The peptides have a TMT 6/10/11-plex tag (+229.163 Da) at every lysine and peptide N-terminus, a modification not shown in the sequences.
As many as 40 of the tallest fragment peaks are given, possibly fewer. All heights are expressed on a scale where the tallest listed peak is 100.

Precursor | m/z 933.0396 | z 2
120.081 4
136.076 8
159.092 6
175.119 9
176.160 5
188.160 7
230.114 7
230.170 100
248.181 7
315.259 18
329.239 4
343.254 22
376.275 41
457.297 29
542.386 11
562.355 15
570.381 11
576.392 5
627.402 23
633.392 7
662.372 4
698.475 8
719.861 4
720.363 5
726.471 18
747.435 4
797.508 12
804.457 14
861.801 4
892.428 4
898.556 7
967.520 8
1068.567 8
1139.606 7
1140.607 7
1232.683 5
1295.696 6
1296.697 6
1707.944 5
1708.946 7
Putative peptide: INLGVATYGNAWK (0.99)
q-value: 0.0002
Protein's organism: Drosophila melanogaster
Neutral mass: 1864.065 Da
Assigned peaks: 230.170 is intact tag, 376.275 is y1, 457.297 is b2, 627.402 is b4, 343.254 is b1, 315.259 is a1, 726.471 is b5, 562.355 is y2, 804.457 is y5, 797.508 is b6, 570.381 is b3, 542.386 is a3, 698.475 is a5, 136.076 is imm Y, 1068.567 is y7, 967.520 is y6, 898.556 is b7, 633.392 is y3, 1140.607 is y8 iso1, 1139.606 is y8, 159.092 is imm W, 1296.697 is y10 iso1, 1295.696 is y10, 1232.683 is b10, 747.435 is y4

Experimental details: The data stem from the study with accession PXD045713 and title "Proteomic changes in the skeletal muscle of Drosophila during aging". The sample was sourced from Drosophila melanogaster. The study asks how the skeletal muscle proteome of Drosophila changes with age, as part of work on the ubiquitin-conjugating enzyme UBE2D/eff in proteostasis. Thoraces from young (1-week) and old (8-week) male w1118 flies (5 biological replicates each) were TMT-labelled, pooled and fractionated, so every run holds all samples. Recorded for this sample: run type: fraction series; strain: w1118; material: thorax (skeletal muscle), male; mixed conditions: age 1 week and 8 weeks; fraction: 15. Digested with trypsin. MS2 spectra: HCD, acquired on Orbitrap Fusion.